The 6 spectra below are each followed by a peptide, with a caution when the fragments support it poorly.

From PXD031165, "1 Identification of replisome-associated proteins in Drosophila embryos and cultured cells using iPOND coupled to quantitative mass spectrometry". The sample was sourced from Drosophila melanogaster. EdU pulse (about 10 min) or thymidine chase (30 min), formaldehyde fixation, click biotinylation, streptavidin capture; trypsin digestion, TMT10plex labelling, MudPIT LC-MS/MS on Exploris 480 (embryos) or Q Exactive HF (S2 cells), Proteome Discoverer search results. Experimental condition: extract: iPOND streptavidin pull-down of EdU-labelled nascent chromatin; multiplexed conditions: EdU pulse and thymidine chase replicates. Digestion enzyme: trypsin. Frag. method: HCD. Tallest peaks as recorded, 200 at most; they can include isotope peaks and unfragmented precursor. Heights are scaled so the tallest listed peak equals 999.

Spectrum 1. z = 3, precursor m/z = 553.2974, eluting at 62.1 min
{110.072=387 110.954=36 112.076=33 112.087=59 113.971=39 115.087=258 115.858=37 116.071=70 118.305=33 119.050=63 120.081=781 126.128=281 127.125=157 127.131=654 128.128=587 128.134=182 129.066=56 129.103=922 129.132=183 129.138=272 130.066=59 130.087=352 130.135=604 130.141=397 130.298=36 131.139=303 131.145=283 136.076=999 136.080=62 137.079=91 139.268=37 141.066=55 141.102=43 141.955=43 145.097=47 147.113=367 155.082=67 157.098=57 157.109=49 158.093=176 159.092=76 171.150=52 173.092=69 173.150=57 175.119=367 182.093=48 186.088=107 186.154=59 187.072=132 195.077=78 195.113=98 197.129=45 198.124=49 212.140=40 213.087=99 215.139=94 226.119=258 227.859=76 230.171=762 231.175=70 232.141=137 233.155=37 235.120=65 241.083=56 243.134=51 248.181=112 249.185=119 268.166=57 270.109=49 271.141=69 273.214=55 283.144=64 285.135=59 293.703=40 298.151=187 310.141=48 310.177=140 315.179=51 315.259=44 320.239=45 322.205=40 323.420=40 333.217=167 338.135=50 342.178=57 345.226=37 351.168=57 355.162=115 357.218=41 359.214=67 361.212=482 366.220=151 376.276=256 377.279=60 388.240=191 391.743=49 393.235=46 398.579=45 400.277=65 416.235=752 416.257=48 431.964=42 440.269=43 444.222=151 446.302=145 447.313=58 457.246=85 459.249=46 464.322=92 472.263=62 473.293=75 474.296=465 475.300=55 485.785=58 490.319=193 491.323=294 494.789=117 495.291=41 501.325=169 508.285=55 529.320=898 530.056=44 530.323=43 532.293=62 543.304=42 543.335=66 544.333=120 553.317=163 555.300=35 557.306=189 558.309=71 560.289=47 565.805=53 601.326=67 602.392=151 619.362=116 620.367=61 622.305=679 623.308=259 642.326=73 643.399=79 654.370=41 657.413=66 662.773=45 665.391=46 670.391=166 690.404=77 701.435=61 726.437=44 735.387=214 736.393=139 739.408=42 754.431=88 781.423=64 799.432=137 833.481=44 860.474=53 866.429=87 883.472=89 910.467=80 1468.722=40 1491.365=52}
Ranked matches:
* (tmt)-YNDLMTAENK(tmt) isolated at M+1, highly likely, 85%
What each peak is:
ion	m/z
imm. Y	136.076
whole tag	230.171
b3	622.305
reporter	127.131
reporter	130.135
reporter	128.128
reporter	130.141
reporter	131.139
reporter	131.145
reporter	126.128
reporter	129.138
b3 13C	623.308
y1	376.276
b4	735.387
y2	490.319
reporter	129.132
reporter	128.134
reporter	127.125
b4 13C	736.393
y3	619.362
imm. Y 13C	137.079
b5	866.429
y4	690.404
y2-NH3	473.293
whole tag 13C	231.175
y3 13C	620.367
y1 13C	377.279
b1	393.235

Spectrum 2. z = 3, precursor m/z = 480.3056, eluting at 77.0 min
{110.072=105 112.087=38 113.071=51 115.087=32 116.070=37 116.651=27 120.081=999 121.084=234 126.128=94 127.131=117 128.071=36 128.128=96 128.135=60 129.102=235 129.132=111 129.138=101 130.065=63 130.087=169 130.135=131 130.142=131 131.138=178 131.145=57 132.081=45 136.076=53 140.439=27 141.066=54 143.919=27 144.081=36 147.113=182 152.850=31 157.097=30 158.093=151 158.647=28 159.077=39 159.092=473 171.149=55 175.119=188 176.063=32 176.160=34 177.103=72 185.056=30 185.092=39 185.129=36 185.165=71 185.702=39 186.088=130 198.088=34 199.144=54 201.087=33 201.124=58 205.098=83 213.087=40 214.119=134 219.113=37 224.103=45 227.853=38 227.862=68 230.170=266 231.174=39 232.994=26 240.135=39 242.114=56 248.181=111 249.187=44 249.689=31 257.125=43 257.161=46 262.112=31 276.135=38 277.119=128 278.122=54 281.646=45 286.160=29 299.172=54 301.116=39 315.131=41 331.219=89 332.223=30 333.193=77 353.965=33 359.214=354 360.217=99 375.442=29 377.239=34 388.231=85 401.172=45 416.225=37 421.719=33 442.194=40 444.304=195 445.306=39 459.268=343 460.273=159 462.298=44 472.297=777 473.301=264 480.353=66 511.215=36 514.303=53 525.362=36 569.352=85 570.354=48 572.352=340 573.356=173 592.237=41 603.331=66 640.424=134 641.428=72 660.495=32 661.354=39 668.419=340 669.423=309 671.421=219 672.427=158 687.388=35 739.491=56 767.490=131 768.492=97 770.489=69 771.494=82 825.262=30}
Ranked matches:
* (tmt)-EIPVVVLANVR isolated at M+1, almost certain, 99%
What each peak is:
ion	m/z
b2	472.297
b1	359.214
y4	459.268
y5	572.352
b4	668.419
b4 13C	669.423
whole tag	230.170
b2 13C	473.301
y6	671.421
a2	444.304
y1	175.119
reporter	131.138
y5 13C	573.356
y4 13C	460.273
y6 13C	672.427
y1-NH3	158.093
a4	640.424
b5	767.490
reporter	130.135
reporter	130.142
reporter	127.131
reporter	129.132
reporter	129.138
b1 13C	360.217
b5 13C	768.492
reporter	128.128
reporter	126.128
a1	331.219
b3	569.352
y3	388.231
y7 13C	771.494
a4 13C	641.428
y7	770.489
reporter	128.135
reporter	131.145
a5	739.491
int(LAN)	299.172
b3 13C	570.354
y2-NH3	257.161
whole tag 13C	231.174
a2 13C	445.306
imm. R-NH3	112.087
y7-NH3++	377.239
a1 13C	332.223

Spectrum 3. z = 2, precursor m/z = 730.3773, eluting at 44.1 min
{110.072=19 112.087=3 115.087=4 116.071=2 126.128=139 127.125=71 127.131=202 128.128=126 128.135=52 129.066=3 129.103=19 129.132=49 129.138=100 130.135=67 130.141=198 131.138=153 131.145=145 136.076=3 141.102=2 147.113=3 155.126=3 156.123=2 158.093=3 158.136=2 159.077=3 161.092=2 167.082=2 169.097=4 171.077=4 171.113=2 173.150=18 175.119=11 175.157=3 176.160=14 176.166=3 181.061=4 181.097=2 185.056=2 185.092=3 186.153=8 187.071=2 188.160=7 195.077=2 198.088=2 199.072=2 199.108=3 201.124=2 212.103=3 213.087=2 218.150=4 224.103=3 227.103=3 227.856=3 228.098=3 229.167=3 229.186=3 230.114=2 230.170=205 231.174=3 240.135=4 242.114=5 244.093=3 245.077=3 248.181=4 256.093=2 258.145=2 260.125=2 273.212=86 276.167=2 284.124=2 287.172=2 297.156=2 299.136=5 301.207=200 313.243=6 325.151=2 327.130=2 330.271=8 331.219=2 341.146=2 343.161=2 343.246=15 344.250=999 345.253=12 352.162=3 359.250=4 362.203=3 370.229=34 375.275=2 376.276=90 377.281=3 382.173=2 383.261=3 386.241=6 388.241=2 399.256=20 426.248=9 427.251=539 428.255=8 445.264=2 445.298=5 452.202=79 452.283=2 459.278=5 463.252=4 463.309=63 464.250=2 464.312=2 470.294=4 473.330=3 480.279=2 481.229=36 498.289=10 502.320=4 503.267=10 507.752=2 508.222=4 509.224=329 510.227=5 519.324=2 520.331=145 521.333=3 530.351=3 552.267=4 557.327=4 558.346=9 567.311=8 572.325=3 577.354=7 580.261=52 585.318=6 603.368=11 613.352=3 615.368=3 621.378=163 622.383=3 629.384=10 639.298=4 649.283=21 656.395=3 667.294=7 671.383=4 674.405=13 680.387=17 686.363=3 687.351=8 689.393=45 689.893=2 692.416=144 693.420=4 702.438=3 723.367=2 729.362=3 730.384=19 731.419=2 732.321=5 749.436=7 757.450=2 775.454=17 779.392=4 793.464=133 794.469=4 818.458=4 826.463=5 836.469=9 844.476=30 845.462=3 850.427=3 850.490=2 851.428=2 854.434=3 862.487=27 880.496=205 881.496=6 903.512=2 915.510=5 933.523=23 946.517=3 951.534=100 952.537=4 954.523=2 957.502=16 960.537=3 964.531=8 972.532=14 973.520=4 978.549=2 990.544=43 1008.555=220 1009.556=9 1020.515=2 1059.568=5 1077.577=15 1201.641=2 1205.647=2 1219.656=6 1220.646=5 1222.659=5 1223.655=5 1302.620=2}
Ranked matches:
* (tmt)-AC(triox)GASTATGSK(tmt), highly likely, 90%
What each peak is:
ion	m/z
b3	509.224
y9	1008.555
y7	880.496
whole tag	230.170
reporter	127.131
b1	301.207
reporter	130.141
y4	621.378
reporter	131.138
reporter	131.145
y3	520.331
y5	692.416
reporter	126.128
y6	793.464
reporter	128.128
reporter	129.138
y8	951.534
y1	376.276
a1	273.212
b2	452.202
reporter	127.125
reporter	130.135
y2	463.309
b4	580.261
reporter	128.135
reporter	129.132
y9-H2O	990.544
a3	481.229
y7-H2O	862.487
y8-H2O	933.523
b5-H2O	649.283
p++	730.384
y6-H2O	775.454
y5-H2O	674.405
y4-H2O	603.368
y9 13C	1009.556
b5	667.294
y7 13C	881.496
y2-H2O	445.298
b3 13C	510.227
int(AST-H2O)	242.114
y5 13C	693.420
y3-H2O	502.320
a4	552.267
y6 13C	794.469
y1-NH3	359.250
y8 13C	952.537
a5	639.298
int(AS)	159.077
whole tag 13C	231.174
y3 13C	521.333
y4 13C	622.383
int(ATG-H2O)	212.103
y1 13C	377.281
int(GA)	129.066
int(ATG)	230.114
y2 13C	464.312
int(AST)	260.125

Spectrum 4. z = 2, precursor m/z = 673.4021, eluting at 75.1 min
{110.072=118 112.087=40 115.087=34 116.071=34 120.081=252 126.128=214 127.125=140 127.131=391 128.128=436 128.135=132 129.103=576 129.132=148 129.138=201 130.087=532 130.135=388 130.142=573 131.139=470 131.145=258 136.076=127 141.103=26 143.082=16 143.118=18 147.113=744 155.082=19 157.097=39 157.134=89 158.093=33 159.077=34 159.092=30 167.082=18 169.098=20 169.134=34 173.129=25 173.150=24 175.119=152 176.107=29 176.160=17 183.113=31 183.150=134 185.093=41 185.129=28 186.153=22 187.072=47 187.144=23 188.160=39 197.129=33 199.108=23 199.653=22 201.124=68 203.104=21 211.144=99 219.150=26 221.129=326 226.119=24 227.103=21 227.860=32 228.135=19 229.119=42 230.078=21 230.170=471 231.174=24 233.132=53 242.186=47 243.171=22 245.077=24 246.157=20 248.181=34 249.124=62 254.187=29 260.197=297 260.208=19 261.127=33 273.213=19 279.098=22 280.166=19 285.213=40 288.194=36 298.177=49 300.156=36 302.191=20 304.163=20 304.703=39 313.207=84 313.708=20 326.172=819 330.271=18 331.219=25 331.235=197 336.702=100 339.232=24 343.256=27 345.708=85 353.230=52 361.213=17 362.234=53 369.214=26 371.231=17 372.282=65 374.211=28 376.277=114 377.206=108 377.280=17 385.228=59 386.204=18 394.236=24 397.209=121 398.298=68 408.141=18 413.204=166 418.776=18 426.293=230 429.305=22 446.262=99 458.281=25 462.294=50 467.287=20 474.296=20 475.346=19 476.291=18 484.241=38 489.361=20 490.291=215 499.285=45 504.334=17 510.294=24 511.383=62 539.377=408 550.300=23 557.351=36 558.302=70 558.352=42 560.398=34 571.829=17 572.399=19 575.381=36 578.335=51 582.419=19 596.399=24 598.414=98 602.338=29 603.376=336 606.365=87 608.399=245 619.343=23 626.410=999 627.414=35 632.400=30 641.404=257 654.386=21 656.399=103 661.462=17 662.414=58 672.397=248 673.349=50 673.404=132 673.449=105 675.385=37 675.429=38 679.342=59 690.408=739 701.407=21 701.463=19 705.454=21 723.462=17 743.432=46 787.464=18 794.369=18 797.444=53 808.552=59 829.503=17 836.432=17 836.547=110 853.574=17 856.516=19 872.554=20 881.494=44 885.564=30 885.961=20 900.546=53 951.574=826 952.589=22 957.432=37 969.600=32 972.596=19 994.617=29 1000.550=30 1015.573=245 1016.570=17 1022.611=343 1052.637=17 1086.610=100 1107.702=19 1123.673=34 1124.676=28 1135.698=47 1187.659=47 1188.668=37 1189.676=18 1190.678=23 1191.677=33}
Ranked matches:
* M(ox)LLSPLDALK(tmt), less likely, 30%
What each peak is:
ion	m/z
reporter	130.142
whole tag	230.170
reporter	131.139
reporter	128.128
reporter	127.131
reporter	130.135
reporter	131.145
p-CH4SO++	641.404
reporter	126.128
reporter	129.138
reporter	129.132
reporter	127.125
reporter	128.135
p++	673.404
y1	376.277
b5	558.302
a2	233.132
y4	675.429
y3	560.398
b2	261.127
b2-CH4SO	197.129
y6	885.564
b3	374.211
whole tag 13C	231.174
y2	489.361
y7	972.596
y1 13C	377.280

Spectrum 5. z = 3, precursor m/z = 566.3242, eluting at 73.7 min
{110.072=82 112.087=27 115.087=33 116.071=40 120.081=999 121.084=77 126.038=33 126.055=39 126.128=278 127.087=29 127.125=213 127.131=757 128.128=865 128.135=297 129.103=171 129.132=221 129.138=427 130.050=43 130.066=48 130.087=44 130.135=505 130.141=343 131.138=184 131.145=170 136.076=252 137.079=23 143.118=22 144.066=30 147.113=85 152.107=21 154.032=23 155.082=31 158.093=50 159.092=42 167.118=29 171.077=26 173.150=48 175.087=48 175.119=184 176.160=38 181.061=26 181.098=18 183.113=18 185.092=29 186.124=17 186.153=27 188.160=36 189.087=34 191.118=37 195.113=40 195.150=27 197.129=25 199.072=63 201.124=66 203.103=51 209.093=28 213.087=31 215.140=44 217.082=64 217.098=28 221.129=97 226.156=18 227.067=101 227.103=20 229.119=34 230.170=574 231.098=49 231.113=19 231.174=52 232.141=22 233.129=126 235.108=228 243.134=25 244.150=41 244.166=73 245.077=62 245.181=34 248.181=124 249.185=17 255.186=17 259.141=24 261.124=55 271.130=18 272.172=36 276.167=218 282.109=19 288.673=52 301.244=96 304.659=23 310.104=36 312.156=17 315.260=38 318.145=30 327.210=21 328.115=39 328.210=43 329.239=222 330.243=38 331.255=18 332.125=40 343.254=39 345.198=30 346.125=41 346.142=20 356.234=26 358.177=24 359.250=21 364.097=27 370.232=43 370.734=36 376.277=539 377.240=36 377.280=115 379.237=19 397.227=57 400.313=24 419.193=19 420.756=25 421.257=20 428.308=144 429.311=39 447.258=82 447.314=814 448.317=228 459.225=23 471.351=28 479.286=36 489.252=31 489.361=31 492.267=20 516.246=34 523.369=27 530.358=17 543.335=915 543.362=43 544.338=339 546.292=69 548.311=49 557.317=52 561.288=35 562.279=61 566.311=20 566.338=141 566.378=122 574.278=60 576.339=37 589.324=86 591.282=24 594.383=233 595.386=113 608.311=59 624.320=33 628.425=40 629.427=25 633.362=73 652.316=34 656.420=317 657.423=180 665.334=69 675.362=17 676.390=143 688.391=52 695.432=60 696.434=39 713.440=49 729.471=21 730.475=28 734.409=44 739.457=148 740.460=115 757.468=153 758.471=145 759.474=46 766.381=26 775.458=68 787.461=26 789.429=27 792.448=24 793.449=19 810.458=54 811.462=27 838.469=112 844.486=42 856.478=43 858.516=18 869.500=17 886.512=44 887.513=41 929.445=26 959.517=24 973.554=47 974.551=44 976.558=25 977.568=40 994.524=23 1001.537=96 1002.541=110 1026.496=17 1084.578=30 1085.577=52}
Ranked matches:
* (tmt)-VVDLTEDTFAK(tmt) isolated at M+1, almost certain, 99%
What each peak is:
ion	m/z
imm. F	120.081
b3	543.335
reporter	128.128
y2	447.314
reporter	127.131
whole tag	230.170
y1	376.277
reporter	130.135
reporter	129.138
reporter	130.141
b3 13C	544.338
b4	656.420
reporter	128.135
reporter	126.128
y3	594.383
y2 13C	448.317
b1	329.239
reporter	129.132
reporter	127.125
reporter	131.138
b4 13C	657.423
reporter	131.145
b5	757.468
b5-H2O	739.457
b5 13C	758.471
b2	428.308
y1 13C	377.280
b5-H2O 13C	740.460
y3 13C	595.386
b7 13C	1002.541
int(ED-H2O)	227.067
a1	301.244
b7	1001.537
imm. F 13C	121.084
int(DL-CO)	201.124
int(DT)	217.082
int(DT-H2O)	199.072
int(ED)	245.077
y4	695.432
y5	810.458
b8-H2O 13C	1085.577
whole tag 13C	231.174
int(TE-CO)	203.103
int(TE)	231.098
b5 13C2	759.474
int(LT)	215.140
b6	886.512
int(TED)	346.125
b6 13C	887.513
a4	628.425
y4 13C	696.434
b2 13C	429.311
int(TED-H2O)	328.115
b1 13C	330.243
int(DT-CO)	189.087
int(DL)	229.119
int(TE-H2O)	213.087
b8-H2O	1084.578
a5 13C	730.475
y5 13C	811.462
int(LT-H2O)	197.129
a4 13C	629.427
y5-H2O	792.448
a2	400.313
a5	729.471
y1-NH3	359.250
y5-H2O 13C	793.449
a6	858.516
y10-H2O++	675.362

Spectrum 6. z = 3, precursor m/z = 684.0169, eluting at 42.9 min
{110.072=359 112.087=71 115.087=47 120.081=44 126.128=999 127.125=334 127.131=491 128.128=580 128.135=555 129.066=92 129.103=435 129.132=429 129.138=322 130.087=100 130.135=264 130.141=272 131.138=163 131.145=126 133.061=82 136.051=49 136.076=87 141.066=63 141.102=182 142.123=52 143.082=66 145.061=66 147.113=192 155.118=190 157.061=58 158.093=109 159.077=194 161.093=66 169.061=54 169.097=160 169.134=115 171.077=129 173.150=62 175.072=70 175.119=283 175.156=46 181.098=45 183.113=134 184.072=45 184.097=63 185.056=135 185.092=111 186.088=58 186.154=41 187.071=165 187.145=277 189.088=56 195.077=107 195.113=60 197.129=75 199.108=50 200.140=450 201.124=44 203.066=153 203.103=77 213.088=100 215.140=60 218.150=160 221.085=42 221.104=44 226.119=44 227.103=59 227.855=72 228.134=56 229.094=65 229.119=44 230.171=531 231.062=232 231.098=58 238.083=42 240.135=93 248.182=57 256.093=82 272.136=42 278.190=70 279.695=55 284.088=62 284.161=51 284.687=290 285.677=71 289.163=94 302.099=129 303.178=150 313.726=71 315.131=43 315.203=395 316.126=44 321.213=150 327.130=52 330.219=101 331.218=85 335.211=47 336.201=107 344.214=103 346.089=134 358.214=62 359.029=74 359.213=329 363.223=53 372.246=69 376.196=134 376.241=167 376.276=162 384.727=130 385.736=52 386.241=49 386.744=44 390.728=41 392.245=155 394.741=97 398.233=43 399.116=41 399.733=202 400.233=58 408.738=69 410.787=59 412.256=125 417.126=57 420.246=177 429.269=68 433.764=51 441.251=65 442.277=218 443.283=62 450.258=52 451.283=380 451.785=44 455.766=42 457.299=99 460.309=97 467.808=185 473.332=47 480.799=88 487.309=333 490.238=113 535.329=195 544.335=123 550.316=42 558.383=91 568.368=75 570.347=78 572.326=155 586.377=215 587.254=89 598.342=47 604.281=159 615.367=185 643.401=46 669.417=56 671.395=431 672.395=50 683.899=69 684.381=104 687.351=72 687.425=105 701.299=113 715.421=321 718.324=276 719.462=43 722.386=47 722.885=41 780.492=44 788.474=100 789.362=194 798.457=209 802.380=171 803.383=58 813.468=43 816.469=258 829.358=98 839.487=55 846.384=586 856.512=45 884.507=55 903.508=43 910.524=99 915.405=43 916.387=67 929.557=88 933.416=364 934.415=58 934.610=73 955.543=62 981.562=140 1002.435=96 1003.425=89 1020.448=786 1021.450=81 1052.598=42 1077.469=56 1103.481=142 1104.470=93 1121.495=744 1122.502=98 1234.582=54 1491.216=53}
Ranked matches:
* EK(tmt)VETITSSGANNNSGGR, almost certain, 98%
What each peak is:
ion	m/z
reporter	126.128
y11	1020.448
y12	1121.495
y9	846.384
reporter	128.128
reporter	128.135
whole tag	230.171
reporter	127.131
reporter	129.132
y10	933.416
reporter	127.125
b2	487.309
reporter	129.138
b4	715.421
b3-H2O++	284.687
y1	175.119
y7	718.324
reporter	130.141
reporter	130.135
b5	816.469
b3	586.377
b5-H2O	798.457
b5-H2O++	399.733
y8	789.362
reporter	131.138
y6	604.281
y12-H2O	1103.481
y4	376.196
reporter	131.145
y5	490.238
y7-NH3	701.299
y1-NH3	158.093
a4	687.425
a5	788.474
y12 13C	1122.502
y9-NH3	829.358
y11-H2O	1002.435
y3	289.163
y12-NH3	1104.470
a3	558.383
y11-NH3	1003.425
y6-NH3	587.254
b6	929.557
y11 13C	1021.450
b3-H2O	568.368
imm. R-NH3	112.087
b5++	408.738
y10-NH3	916.387
b4++	358.214
b5-H2O++ 13C	400.233
y10 13C	934.415
y13	1234.582
int(NNS)	316.126
y10-H2O	915.405
b8-H2O++	550.316
y3-NH3	272.136